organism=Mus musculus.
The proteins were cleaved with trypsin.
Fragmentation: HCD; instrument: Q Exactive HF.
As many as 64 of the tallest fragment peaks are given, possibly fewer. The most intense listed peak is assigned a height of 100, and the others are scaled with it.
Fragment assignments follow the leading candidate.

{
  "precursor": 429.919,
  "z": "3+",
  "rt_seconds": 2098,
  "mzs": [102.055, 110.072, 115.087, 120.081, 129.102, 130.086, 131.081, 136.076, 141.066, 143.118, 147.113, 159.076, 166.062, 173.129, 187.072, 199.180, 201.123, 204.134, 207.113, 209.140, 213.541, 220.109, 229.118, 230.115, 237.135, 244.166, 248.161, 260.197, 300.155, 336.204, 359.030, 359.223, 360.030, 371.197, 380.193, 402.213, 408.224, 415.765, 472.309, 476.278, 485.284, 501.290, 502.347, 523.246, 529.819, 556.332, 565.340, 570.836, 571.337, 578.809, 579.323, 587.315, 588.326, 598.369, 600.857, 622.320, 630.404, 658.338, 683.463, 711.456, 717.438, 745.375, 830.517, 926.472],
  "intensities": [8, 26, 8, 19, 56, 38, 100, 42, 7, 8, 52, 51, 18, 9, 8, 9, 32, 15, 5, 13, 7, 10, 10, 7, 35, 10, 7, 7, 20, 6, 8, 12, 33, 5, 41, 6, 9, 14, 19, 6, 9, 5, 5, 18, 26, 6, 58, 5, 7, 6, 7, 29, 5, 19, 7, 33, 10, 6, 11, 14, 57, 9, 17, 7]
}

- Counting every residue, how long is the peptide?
  The peptide is 12 residues long.

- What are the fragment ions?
  y1 147.113; y4 502.347; y5 630.404; y6 717.438; y6++ 359.223; y7 830.517; y7++ 415.765; y8++ 472.309; y9++ 529.819; y10++ 565.340; y11++ 600.857; b2 159.076; b3 230.115; b7 658.338; y1-H2O 129.102; y1-NH3 130.086; y10-H2O++ 556.332; b2-H2O 141.066; a2 131.081; internal IS-CO 173.129; internal AD 187.072; internal IS 201.123; internal DL 229.118; internal ADL 300.155

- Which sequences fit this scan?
  SAADLISQARKK
Confidence: near certain